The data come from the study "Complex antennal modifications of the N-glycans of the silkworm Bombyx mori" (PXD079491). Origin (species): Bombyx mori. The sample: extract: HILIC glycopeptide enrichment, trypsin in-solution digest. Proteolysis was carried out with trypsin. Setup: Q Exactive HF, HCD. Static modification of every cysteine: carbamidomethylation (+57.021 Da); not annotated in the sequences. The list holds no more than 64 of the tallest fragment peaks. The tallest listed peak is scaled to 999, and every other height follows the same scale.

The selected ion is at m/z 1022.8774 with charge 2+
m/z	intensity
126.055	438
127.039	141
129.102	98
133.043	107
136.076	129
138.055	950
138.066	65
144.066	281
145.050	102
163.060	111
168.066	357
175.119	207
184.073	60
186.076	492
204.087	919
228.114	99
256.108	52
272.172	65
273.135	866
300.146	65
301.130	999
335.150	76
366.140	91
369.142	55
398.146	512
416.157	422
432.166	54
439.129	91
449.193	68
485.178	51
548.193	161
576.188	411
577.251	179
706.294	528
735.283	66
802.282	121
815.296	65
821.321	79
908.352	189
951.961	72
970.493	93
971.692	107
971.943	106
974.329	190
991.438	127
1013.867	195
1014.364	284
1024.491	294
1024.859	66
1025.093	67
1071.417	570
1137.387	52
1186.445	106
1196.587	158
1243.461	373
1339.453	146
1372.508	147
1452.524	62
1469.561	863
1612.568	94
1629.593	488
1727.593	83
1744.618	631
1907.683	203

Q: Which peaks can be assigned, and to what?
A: 133.04 -> immonium C(cam), 136.08 -> immonium Y, 175.12 -> y1, 273.14 -> a2, 301.13 -> b2, 335.15 -> y2, 398.15 -> b3-H2O, 416.16 -> b3, 432.17 -> y3-NH3, 439.13 -> internal-YDC, 449.19 -> y3, 548.19 -> a4, 576.19 -> b4, 577.25 -> y4, 706.29 -> y5, 735.28 -> y12²⁺, 802.28 -> b6, 815.30 -> y13²⁺, 821.32 -> y6, 908.35 -> y7, 974.33 -> b8, 1013.87 -> precursor-H2O²⁺, 1014.36 -> precursor-NH3²⁺, 1071.42 -> y8, 1137.39 -> b9, 1186.45 -> y9, 1243.46 -> y10, 1339.45 -> b11, 1372.51 -> y11, 1452.52 -> y12-NH3, 1469.56 -> y12, 1612.57 -> y13-NH3, 1629.59 -> y13, 1727.59 -> y14-NH3, 1744.62 -> y14, 1907.68 -> y15

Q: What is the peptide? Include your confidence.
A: HYDCPEGDYSDEQNCR (0.99)